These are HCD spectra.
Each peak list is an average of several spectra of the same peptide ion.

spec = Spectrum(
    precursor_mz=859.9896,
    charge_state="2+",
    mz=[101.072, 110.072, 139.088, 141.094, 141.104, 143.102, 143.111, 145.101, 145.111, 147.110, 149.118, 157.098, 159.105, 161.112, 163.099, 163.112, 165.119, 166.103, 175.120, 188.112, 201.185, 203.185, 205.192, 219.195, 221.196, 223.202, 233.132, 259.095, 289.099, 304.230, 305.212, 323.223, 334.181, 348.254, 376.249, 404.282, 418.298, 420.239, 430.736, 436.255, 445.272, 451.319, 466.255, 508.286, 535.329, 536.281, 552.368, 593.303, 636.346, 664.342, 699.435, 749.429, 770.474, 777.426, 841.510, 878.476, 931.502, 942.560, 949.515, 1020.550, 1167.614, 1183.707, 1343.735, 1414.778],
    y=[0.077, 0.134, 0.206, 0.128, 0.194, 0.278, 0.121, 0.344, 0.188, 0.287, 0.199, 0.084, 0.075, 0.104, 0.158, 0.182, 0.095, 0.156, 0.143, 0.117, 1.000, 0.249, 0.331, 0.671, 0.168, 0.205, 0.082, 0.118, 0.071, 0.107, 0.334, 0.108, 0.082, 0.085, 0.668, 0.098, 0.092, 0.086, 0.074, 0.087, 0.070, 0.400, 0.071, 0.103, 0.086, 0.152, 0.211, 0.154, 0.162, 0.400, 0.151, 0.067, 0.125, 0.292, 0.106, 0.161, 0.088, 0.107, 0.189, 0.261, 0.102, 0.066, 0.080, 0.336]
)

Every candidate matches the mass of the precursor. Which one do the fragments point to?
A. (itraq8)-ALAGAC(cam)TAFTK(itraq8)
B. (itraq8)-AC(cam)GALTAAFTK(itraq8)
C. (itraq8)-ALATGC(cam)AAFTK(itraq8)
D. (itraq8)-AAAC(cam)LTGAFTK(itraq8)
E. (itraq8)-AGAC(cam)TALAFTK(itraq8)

B fits best. Looking at matched b and y ions, we get 10 for A, 17 for B, 11 for C, 9 for D and 10 for E.

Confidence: 0.99
Peak labels:
  451.319 y1 +K(itraq8)
  552.368 y2 +T
  699.435 y3 +F
  770.474 y4 +A
  841.510 y5 +A
  942.560 y6 +T
  1183.707 y9 +GAL
  1343.735 y10 +C(cam)
  376.249 b1 +(itraq8)-A
  536.281 b2 +C(cam)
  593.303 b3 +G
  664.342 b4 +A
  777.426 b5 +L
  878.476 b6 +T
  949.515 b7 +A
  1020.550 b8 +A
  1167.614 b9 +F
  931.502 b7-H2O
  348.254 a1
  508.286 a2
  636.346 a4
  749.429 a5
  289.099 internal C(cam)GA
  305.212 whole tag